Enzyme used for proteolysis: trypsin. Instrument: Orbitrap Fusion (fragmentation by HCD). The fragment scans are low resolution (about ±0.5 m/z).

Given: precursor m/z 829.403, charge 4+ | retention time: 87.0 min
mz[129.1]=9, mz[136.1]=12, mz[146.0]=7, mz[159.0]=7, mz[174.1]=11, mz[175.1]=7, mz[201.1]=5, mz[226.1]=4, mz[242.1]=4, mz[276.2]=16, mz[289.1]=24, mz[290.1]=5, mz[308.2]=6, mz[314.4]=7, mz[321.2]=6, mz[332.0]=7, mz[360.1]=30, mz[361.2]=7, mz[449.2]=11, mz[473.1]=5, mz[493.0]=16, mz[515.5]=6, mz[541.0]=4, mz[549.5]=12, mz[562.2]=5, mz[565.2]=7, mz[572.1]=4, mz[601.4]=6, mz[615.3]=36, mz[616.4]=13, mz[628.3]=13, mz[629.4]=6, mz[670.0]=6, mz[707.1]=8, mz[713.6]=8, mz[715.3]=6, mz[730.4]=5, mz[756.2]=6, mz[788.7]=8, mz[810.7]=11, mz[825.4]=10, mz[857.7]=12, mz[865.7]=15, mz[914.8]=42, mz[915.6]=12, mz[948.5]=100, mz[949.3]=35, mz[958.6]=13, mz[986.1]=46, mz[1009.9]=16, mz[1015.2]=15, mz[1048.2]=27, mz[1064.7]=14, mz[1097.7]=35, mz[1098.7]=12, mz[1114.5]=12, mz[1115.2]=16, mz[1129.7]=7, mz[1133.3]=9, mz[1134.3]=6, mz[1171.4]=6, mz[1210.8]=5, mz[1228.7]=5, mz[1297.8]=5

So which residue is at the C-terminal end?
R = arginine.

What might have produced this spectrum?
(+42.01)-MDALTFDDVHVHFTREEWSLLDPSQKR (very strong)

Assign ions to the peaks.
615.3 is y5, 308.2 is y5²⁺, 730.4 is y6 +D, 1015.2 is y16²⁺, 1064.7 is y17²⁺ +V, 1133.3 is y18²⁺ +H, 788.7 is y19³⁺ +V, 1297.8 is y21²⁺ +DD, 865.7 is y21³⁺, 948.5 is y23³⁺ +TF, 986.1 is y24³⁺ +L, 1009.9 is y25³⁺ +A, 1048.2 is y26³⁺ +D, 174.1 is b1 +(+42.01)-M, 289.1 is b2 +D, 360.1 is b3 +A, 473.1 is b4 +L, 146.0 is a1, 332.0 is a3, 914.8 is b15²⁺ or y22³⁺, 159.0 is immonium W, 361.2 is b3 M+1, 616.4 is y5 M+1